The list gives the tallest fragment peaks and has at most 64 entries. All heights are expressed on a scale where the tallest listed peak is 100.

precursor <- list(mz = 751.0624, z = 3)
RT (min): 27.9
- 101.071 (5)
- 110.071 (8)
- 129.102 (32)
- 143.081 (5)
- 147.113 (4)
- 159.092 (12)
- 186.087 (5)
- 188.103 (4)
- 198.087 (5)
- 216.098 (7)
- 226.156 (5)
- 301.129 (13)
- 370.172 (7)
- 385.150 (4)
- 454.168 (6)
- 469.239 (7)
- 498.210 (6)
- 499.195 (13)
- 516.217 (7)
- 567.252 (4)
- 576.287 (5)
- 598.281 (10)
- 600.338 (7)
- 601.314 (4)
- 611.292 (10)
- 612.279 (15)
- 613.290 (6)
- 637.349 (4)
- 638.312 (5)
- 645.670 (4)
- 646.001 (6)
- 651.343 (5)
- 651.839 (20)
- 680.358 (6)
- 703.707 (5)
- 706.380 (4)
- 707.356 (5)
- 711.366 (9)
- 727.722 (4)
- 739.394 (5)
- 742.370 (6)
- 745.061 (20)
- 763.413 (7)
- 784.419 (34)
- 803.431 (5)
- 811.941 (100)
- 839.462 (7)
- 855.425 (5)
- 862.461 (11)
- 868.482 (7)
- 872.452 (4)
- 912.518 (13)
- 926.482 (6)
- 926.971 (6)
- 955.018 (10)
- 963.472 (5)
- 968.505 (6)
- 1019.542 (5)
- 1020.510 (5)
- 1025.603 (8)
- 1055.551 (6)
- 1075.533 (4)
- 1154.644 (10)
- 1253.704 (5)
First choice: QSWNIPGGSAVEIKPSPVQEK
P(correct): 0.99
Modified residues: none
Calculated monoisotopic mass: 2250.1644 Da
Mass error: +0.4 ppm
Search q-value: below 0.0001
From protein: Sialate O-acetylesterase domain-containing protein (Amuc_0837, B2UQD5)
Residues: 403-423
Residues whose order the peaks leave open: Q1-S2, W3-N4, G7-A10, P15-S16, P17-E20
Peak assignments:
  811.94 y16++
  784.42 y7
  129.10 y1-H2O
  745.06 p-H2O+++
  612.28 b5-NH3
  301.13 WN internal
  499.20 b4-NH3
  912.52 y8
  159.09 imm W
  611.29 b5-H2O
  1154.64 y10
  1025.60 y9
  469.24 PGGSAV internal
  600.34 y5
  216.10 b2
  763.41 y15++
  516.22 b4
  370.17 PGGSA internal
  868.48 y17++
  498.21 b4-H2O
  803.43 y16-NH3++
  198.09 b2-H2O
  638.31 PSPVQE internal
  1253.70 y11
  226.16 KP internal
  101.07 a1
  385.15 b3-NH3
  188.10 a2
  147.11 y1

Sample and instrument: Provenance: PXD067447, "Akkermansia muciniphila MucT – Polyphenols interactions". The sample under study is from Akkermansia muciniphila ATCC BAA-835. Cell pellets lysed by sonication in Tris buffer, proteins reduced, alkylated and trypsin digested; peptides analysed by nanoLC-MS/MS on an nLC1000 with an Orbitrap Exploris 480. The sample: strain: MucT (ATCC BAA-835); material: cells; medium: basal medium; treatment: vehicle control; time: 21 h. The peptides come from proteins digested with trypsin. Instrument: Orbitrap Exploris 480, HCD.